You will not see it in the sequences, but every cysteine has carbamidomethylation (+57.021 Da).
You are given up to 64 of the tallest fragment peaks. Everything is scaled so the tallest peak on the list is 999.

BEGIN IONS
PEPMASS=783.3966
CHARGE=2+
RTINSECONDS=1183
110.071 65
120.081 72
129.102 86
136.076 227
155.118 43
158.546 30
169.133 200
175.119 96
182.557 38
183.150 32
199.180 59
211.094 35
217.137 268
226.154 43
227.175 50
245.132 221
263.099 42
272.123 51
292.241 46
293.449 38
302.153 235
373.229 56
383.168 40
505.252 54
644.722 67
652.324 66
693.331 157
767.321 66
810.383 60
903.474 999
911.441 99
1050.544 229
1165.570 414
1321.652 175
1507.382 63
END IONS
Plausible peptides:
  IMGVDFPISATCVR	99%
Modifications: only the fixed ones; Share of listed intensity explained: 67%; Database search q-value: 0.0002; Protein: Aspartate-semialdehyde dehydrogenase (asd, O25801); Position in protein: 233-246; Precursor neutral mass: 1564.779 Da
Fragment assignments: 175.119 y1; 693.331 y6; 903.474 y8; 1050.544 y9; 1165.570 y10; 1321.652 y12; 245.132 b2; 302.153 b3; 652.324 y12-H2O 2+; 217.137 a2; 263.099 DF internal; 272.123 GVD internal; 120.081 imm F

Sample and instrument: Conditions of this sample: organism: Helicobacter pylori. Proteolysis was carried out with trypsin.